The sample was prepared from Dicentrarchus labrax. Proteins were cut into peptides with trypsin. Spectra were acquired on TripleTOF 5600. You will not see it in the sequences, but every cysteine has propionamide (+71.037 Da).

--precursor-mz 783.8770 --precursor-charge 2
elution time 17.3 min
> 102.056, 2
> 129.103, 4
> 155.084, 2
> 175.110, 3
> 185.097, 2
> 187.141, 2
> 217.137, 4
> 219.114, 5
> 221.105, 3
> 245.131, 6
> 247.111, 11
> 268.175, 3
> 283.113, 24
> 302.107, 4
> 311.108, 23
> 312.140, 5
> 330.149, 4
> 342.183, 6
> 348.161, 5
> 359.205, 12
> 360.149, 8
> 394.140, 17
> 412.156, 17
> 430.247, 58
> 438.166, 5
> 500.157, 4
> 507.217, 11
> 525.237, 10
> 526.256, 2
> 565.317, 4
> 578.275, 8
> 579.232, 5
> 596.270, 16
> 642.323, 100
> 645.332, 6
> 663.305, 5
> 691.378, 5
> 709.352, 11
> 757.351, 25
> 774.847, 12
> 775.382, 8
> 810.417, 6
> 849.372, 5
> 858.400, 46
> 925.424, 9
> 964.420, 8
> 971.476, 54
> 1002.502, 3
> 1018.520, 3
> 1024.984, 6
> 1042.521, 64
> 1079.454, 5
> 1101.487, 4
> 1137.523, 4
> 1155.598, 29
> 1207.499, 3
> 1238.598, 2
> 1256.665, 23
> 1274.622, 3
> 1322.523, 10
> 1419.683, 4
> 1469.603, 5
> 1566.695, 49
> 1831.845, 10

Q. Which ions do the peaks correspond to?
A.
| m/z | ion |
|---|---|
| 359.21 | y3+ +PSR |
| 430.25 | y4+ +A |
| 642.32 | y6+ +PD |
| 757.35 | y7+ +D |
| 858.40 | y8+ +T |
| 971.48 | y9+ +L |
| 1042.52 | y10+ +A |
| 1155.60 | y11+ +L |
| 1256.67 | y12+ +T |
| 311.11 | b2+ +M[Oxidation]Y |
| 412.16 | b3+ +T |
| 525.24 | b4+ +L |
| 596.27 | b5+ +A |
| 709.35 | b6+ +L |
| 810.42 | b7+ +T |
| 925.42 | b8+ +D |
| 1137.52 | b10+ +PD |
| 342.18 | y3-NH3+ |
| 247.11 | b2-CH4SO+ |
| 394.14 | b3-H2O+ |
| 578.28 | b5-H2O+ |
| 283.11 | a2+ |

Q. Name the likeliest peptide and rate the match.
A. M[Oxidation]YTLALTDPDAPSR, very high

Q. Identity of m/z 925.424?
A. Peak at m/z 925.424, assigned b8+: the first 8 residues (MYTLALTD), charge 1+.